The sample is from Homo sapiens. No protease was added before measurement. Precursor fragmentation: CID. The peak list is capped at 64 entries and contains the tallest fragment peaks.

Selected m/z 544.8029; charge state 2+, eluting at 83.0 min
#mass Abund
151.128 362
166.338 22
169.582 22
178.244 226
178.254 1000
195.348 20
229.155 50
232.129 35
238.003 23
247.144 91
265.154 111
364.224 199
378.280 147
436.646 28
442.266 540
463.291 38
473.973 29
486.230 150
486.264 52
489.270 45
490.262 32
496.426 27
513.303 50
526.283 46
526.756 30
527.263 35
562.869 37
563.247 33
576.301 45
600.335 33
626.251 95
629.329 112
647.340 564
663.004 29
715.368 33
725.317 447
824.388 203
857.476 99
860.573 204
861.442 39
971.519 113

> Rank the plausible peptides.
{"FLLDSAPLNV": "secure, 99%"}

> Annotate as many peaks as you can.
{"y2": 232.13, "y4": 442.27, "b4": 489.27, "y5": 513.30, "b5": 576.30, "y6": 600.34, "b6-18": 629.33, "b6": 647.34, "y7": 715.37, "b8": 857.48, "b9": 971.52}

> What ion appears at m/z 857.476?
The peak at m/z 857.476 is the ion b8, which here means the first 8 residues (FLLDSAPL), charge 1+.

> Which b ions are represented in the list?
b4, b5, b6, b8 and b9.

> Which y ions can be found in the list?
y2, y4, y5, y6 and y7.

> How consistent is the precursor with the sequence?
The mass error is -0.1 ppm, as the calculated m/z is 544.8030.